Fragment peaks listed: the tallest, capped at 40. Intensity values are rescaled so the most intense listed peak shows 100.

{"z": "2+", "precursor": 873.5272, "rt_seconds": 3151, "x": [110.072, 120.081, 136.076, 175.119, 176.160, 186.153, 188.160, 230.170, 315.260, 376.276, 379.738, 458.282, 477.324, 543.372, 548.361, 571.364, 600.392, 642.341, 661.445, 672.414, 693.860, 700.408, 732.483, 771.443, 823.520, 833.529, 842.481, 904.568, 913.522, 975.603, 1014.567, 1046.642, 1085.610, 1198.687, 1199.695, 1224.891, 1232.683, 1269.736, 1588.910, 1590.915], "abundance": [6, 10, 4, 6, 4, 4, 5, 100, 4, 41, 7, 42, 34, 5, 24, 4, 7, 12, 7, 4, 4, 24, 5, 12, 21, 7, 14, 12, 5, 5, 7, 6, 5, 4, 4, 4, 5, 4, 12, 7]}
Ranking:
1. (+229.16)-K(+100.02)LEAAATALATK(+229.16) (high)
Formula: C72[13C]8H138N16[15N]2O24
Calculated monoisotopic mass: 1745.0340 Da
Precursor mass error: +3.3 ppm
Explained intensity: 76%
Organism: Mus musculus
Measured neutral mass: 1745.040 Da
Matched peaks: {"230.170": "whole tag", "458.282": "b1", "376.276": "y1", "477.324": "y2", "548.361": "y3", "700.408": "b3", "842.481": "b5", "771.443": "b4", "904.568": "y7", "661.445": "y4", "833.529": "y6", "1014.567": "b7", "1046.642": "y9", "732.483": "y5", "913.522": "b6", "543.372": "a2", "1085.610": "b8", "975.603": "y8", "672.414": "a3", "1269.736": "b10", "1199.695": "b9 iso1", "571.364": "b2", "1198.687": "b9"}

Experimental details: The origin of the sample is Mus musculus. Proteolysis was carried out with trypsin. Mass spectrometer Q Exactive, fragmentation HCD.